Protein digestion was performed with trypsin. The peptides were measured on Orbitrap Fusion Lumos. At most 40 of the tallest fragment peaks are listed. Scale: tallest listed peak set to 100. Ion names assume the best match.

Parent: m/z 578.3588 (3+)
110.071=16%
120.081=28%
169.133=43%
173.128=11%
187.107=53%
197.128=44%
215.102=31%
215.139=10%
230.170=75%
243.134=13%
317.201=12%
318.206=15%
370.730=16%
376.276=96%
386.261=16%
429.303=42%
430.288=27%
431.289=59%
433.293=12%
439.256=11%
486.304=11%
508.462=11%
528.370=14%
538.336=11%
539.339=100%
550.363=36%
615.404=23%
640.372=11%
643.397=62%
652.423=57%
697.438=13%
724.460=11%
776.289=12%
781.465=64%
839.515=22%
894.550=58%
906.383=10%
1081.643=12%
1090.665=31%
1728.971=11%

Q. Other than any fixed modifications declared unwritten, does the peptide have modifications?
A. Yes. Modification entry: a TMT 6/10/11-plex tag on K4 and a TMT 6/10/11-plex tag on K11.

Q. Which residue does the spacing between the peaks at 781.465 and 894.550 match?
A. That is a gap of 113.085, so it matches leucine or isoleucine (L/I) (residue mass 113.084).

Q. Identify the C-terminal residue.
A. K, lysine.

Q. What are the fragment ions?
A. int. PV-CO (169.13), a2 (187.11), int. PV (197.13), b2 (215.10), int. IE-CO (215.14), cleaved tag (230.17), int. IE (243.13), b5 2+ (370.73), y1 (376.28), int. AK[TMT6plex] (429.30), int. PVIE (439.26), int. VAK[TMT6plex] (528.37), y2 (539.34), a4 (615.40), b4 (643.40), y3 (652.42), y8 2+ (724.46), y4 (781.47), b6 (839.52), y5 (894.55), b8 (1081.64), y7 (1090.67)

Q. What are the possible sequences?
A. DVAK[TMT6plex]PVIELYK[TMT6plex] - 99%

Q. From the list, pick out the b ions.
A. b2, b4, b5, b6 and b8.